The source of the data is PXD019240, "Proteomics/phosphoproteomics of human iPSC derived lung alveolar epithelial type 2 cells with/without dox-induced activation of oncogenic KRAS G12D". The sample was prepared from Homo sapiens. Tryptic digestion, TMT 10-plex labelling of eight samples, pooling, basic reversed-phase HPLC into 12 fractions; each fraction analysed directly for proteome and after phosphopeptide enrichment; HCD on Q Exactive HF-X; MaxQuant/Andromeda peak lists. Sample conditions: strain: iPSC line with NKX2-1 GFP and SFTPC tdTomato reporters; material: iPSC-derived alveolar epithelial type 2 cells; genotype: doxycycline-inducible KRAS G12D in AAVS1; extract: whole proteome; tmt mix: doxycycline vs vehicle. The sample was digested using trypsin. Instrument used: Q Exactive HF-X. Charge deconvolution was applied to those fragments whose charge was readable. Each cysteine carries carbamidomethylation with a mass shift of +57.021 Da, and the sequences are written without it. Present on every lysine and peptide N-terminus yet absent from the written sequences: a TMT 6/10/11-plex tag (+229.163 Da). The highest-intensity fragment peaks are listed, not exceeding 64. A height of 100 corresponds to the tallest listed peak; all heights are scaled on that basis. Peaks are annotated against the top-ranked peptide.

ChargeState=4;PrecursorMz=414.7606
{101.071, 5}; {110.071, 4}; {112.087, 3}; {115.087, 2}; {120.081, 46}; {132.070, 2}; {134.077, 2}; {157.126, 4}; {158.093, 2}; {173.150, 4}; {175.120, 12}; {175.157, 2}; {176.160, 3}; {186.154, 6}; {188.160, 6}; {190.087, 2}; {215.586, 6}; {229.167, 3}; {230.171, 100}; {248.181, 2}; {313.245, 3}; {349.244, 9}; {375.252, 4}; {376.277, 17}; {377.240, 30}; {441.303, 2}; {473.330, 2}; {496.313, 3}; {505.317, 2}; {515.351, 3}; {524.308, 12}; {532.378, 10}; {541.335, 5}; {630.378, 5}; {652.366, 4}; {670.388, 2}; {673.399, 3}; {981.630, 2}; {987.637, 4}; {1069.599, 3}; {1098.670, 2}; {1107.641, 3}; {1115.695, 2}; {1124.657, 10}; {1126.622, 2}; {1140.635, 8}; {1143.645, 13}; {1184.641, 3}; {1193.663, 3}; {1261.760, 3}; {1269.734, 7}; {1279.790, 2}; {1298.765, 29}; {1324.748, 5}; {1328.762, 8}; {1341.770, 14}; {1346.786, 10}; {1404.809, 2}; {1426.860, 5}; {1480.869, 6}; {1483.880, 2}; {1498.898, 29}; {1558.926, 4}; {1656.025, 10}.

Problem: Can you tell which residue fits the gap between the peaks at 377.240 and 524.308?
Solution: They sit 147.068 apart, and that matches phenylalanine (F) (residue mass 147.068).

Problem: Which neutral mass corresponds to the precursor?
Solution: 1655.013 Da. Working: subtract the proton mass 1.00728 from the m/z, then multiply by 4.

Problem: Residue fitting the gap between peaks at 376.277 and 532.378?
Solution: Measured gap 156.101 versus residue mass 156.101: a match to arginine (R).

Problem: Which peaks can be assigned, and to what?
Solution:
mz,ion
376.277,y1 +K
532.378,y2 +R
1279.790,y6
377.240,b1 +F
524.308,b2 +F
652.366,b3 +Q
505.317,b4++ +K
1124.657,b5 +D
515.351,y2-NH3
630.378,y3-NH3
987.637,y4-NH3
1115.695,y5-NH3
349.244,a1
496.313,a2
1656.025,precursor
101.071,imm. Q
112.087,imm. R-NH3
120.081,imm. F
230.171,intact tag

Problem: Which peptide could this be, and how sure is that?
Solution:
* FFQKDRK (prob. 99%)

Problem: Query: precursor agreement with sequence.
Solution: Using the theoretical m/z of 414.7605, one obtains an error of +0.3 ppm.

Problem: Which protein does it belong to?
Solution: Polypyrimidine tract-binding protein 3 (PTBP3, O95758), residues 507 to 513; the same sequence is also encoded elsewhere (other genes: 1).

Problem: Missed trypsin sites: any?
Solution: The chain stayed uncut after K4 and R6, which makes 2.

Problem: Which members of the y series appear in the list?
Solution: y1, y2 and y6.